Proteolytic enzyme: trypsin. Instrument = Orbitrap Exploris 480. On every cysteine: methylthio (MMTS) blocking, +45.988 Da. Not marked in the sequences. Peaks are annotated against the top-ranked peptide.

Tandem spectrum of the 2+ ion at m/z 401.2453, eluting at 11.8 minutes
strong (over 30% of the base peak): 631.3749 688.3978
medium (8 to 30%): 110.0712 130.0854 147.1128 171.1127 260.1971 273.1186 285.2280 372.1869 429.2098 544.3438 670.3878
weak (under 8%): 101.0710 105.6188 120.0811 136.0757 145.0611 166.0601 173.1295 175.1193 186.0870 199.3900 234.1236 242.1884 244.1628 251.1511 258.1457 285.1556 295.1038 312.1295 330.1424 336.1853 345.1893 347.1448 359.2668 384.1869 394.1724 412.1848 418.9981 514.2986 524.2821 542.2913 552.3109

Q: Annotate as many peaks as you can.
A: y1 at 147.1128 | y2 at 260.1971 | y3 at 359.2668 | y4(2+) at 244.1628 | y5 at 544.3438 | y6 at 631.3749 | y7 at 688.3978 | b2 at 171.1127 | b3 at 258.1457 | b6 at 542.2913 | y1-NH3 at 130.0854 | y2-H2O at 242.1884 | y7-H2O at 670.3878 | y7-NH3(2+) at 336.1853 | b6-H2O at 524.2821 | a6 at 514.2986 | internal-GS at 145.0611 | internal-GQ at 186.0870 | internal-SGQ at 273.1186 | internal-GQV at 285.1556 | internal-GSGQ at 330.1424 | internal-SGQV at 372.1869 | Q immonium at 101.0710

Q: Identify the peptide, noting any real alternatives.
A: {"LGSGQVIK": "very strong"}

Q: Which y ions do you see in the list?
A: y1, y2, y3, y4, y5, y6 and y7.

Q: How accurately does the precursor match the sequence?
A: The computed m/z is 401.2451; the error is therefore +0.6 ppm.

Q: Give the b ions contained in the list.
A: b2, b3 and b6.

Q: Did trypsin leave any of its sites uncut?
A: None.